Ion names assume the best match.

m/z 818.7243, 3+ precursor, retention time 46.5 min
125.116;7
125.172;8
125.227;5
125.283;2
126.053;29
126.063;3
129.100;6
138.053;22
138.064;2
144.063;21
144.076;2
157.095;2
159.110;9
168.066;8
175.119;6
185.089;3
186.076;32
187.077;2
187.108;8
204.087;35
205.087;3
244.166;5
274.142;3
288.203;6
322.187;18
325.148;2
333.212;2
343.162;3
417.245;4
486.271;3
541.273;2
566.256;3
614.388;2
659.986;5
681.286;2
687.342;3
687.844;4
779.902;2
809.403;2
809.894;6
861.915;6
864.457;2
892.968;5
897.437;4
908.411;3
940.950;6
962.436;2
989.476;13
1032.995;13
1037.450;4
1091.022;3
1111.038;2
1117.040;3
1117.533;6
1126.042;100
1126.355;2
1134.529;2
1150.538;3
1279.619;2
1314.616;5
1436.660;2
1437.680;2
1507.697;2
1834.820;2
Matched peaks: y1 +R at 175.119, y2 +L at 288.203, y3 +E at 417.245, y14^2+ at 861.915, y15^2+ +A at 897.437, y16^2+ +S at 940.950, y17^2+ +P at 989.476, y17^3+ at 659.986, y18^2+ +S at 1032.995, b2 +SV at 187.108, b3 +S at 274.142, a2 at 159.110, ox HexNAc fragment at 138.053, ox HexNAc fragment at 144.063, ox HexNAc-2H2O at 168.066, ox HexNAc-H2O at 186.076, ox HexNAc at 204.087, Y0^2+ at 1126.042, internal SPSA at 343.162
Candidates:
#1 SVSPSASPVVC[Carbamidomethyl]YQSNRDELR, carrying O-linked sugar of composition HexNAc1 (+203.079 Da) at an undetermined site, probability 90%
Observed mass: 2453.151 Da

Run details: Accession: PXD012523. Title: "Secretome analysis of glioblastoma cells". The sample material stems from Homo sapiens. Experimental condition: strain: LN308 glioblastoma cell line; material: conditioned medium (secretome); medium: serum-free DMEM; extract: ethanol-precipitated proteins, tryptic digest. Peptides were generated by digestion with trypsin. Recorded with HCD fragmentation (instrument: Q Exactive).